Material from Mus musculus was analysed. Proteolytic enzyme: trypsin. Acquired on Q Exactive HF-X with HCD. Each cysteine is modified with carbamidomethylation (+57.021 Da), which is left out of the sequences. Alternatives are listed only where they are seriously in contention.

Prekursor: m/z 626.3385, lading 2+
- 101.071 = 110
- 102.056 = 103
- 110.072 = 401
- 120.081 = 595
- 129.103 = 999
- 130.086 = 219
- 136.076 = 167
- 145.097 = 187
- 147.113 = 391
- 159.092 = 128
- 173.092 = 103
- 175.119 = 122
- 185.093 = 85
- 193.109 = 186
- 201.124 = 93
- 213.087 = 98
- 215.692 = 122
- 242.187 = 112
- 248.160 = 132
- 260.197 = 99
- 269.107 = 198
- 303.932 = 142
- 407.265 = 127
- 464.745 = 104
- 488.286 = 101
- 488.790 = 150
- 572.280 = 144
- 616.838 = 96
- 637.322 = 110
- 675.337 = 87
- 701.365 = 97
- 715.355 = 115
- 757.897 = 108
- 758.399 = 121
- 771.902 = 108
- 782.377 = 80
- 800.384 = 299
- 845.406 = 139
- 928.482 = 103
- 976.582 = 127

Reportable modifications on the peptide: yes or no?
Affirmative: cyclisation to pyroglutamate on the N-terminus.

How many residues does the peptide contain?
Residue count: 10.

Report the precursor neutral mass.
The expression (m/z − 1.00728) × 2 evaluates to 1250.662 Da.

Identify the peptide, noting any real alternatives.
#1 [Gln->pyro-Glu]-QVLKYDDFLK 99%

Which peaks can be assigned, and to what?
y1-H2O (129.103); F immonium (120.081); y1 (147.113); y6 (800.384); y1-NH3 (130.086); Y immonium (136.076); b7 (845.406); y3 (407.265); y2-H2O (242.187); y5 (637.322); Q immonium (101.071); y7^2 (464.745); y7 (928.482); y2 (260.197); y6-H2O (782.377)

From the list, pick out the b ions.
b7.

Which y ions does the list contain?
y1, y2, y3, y5, y6 and y7.